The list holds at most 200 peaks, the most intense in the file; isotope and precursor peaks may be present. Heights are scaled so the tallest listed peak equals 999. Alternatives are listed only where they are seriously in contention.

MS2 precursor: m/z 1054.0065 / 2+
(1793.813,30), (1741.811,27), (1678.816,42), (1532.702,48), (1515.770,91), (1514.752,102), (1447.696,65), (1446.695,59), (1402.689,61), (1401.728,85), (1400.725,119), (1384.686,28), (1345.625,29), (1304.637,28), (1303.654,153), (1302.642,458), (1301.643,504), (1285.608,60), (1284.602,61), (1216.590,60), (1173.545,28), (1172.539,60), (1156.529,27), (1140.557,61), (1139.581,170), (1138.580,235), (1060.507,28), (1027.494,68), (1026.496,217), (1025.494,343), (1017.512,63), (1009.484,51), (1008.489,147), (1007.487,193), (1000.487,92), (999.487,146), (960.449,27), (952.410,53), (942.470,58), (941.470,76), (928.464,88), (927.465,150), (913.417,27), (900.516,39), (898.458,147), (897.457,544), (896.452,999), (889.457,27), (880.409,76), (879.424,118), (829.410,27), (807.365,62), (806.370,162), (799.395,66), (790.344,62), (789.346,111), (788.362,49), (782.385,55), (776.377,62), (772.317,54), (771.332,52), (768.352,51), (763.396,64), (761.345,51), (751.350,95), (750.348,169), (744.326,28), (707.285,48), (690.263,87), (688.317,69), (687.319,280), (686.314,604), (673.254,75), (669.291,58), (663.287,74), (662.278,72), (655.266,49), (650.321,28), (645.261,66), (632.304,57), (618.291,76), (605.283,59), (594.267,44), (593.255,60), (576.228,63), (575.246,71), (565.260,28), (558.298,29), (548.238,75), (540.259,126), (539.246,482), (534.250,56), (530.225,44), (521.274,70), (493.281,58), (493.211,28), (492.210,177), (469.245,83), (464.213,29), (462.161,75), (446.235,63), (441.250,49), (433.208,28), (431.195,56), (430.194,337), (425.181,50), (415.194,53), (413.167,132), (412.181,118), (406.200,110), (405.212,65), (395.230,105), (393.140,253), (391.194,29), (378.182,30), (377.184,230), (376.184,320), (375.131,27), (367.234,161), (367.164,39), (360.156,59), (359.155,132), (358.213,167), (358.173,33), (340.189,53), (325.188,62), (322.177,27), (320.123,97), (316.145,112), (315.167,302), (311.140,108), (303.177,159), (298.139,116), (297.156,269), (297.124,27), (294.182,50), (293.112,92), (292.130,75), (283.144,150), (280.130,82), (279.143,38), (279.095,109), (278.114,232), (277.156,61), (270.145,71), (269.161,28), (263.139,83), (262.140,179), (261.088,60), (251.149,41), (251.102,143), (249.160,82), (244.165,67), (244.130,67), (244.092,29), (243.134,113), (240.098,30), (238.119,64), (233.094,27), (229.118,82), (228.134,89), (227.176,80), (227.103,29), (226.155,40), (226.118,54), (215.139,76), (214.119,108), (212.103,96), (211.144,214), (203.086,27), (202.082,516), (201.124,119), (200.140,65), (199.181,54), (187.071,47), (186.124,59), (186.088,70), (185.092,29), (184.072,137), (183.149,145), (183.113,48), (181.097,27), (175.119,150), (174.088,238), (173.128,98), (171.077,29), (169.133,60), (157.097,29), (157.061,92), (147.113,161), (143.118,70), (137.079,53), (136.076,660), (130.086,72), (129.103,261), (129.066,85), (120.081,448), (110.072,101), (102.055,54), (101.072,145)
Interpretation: NSIDYNVYIEPIFYNDK
Assignment confidence: very high
Theoretical neutral mass: 2105.9946 Da | Matched intensity: 67% | Backbone bonds with an ion: 14 of 16 | From protein: Tripeptidyl-peptidase 2 (TppII, Q9V6K1) | Residues the ladder does not order: N1-S2, N6-V7
Fragment annotation: 147.113: y1 +K; 262.140: y2 +D; 376.184: y3 +N; 539.246: y4 +Y; 686.314: y5 +F; 799.395: y6 +I; 896.452: y7 +P; 1025.494: y8 +E; 1138.580: y9 +I; 1301.643: y10 +Y; 1514.752: y12 +NV; 202.082: b2 +NS; 315.167: b3 +I; 430.194: b4 +D; 593.255: b5 +Y; 806.370: b7 +NV; 129.103: y1-18; 130.086: y1-17; 244.130: y2-18; 358.173: y3-18; 359.155: y3-17; 669.291: y5-17; 879.424: y7-17; 1007.487: y8-18; 184.072: b2-18; 297.156: b3-18; 298.139: b3-17; 412.181: b4-18; 413.167: b4-17; 575.246: b5-18; 576.228: b5-17; 788.362: b7-18; 789.346: b7-17; 952.410: b8-17; 174.088: a2; 565.260: a5; 173.128: int SI-28; 183.113: int SI-18; 183.149: int PI-28; 186.124: int NV-28; 201.124: int SI; 211.144: int PI; 214.119: int NV; 215.139: int IE-28; 227.103: int EP; 229.118: int ID; 243.134: int IE; 249.160: int YI-28; 263.139: int VY; 277.156: int YI; 278.114: int YN; 283.144: int FY-28; 311.140: int FY; 322.177: int IEP-18; 340.189: int IEP; 358.213: int PIF; 377.184: int YNV; 393.140: int DYN; 406.200: int YIE; 425.181: int FYN; 492.210: int DYNV; 521.274: int PIFY; 750.348: int PIFYND; 102.055: E immonium; 120.081: F immonium; 136.076: Y immonium; 137.079: Y immonium isotope; 203.086: b2 isotope; 360.156: y3-17 isotope; 431.195: b4 isotope; 493.211: int DYNV isotope; 687.319: y5 isotope; 688.317: y5 2nd isotope; 751.350: int PIFYND isotope; 790.344: b7-17 isotope; 897.457: y7 isotope; 898.458: y7 2nd isotope; 1008.489: y8-18 isotope; 1009.484: y8-18 2nd isotope; 1026.496: y8 isotope; 1027.494: y8 2nd isotope; 1139.581: y9 isotope; 1302.642: y10 isotope; 1303.654: y10 2nd isotope

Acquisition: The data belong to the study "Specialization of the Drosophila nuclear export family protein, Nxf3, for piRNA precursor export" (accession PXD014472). The sample analysed here came from Drosophila melanogaster. Sample conditions: strain: w1118; material: ovary; genotype: wild type (control); time: 3-5 days old; treatment: Nxf3 immunoprecipitation; extract: anti-Nxf3 immunoprecipitate, on-bead trypsin digest. Digestion of the proteins employed trypsin. These are HCD spectra acquired on Q Exactive HF.